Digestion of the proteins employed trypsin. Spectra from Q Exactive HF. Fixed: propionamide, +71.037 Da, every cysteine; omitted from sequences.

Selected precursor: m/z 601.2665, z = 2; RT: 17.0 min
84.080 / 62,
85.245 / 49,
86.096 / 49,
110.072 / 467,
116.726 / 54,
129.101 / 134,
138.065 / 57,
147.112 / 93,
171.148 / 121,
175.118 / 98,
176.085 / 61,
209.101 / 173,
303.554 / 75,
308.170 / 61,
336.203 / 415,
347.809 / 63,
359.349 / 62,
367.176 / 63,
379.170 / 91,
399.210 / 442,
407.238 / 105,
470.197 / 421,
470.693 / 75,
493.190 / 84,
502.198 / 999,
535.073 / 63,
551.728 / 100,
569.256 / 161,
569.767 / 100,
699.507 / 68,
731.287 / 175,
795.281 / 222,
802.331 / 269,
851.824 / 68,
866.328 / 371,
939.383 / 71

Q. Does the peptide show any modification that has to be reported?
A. Yes, record oxidation on M9.

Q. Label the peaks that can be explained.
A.
mz,ion
175.12,y1 +R
379.17,y3 +M[Oxidation]G
795.28,y7
866.33,y8 +A
502.20,y9²⁺ +H
551.73,y10²⁺ +V
336.20,b3 +VVH
407.24,b4 +A
731.29,y7-CH4SO
802.33,y8-CH4SO
939.38,y9-CH4SO
470.20,y9-CH4SO²⁺
493.19,y9-H2O²⁺
171.15,a2
209.10,int HA
308.17,int VHA
110.07,imm. H

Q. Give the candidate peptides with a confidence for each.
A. VVHAGEDDM[Oxidation]GR, confident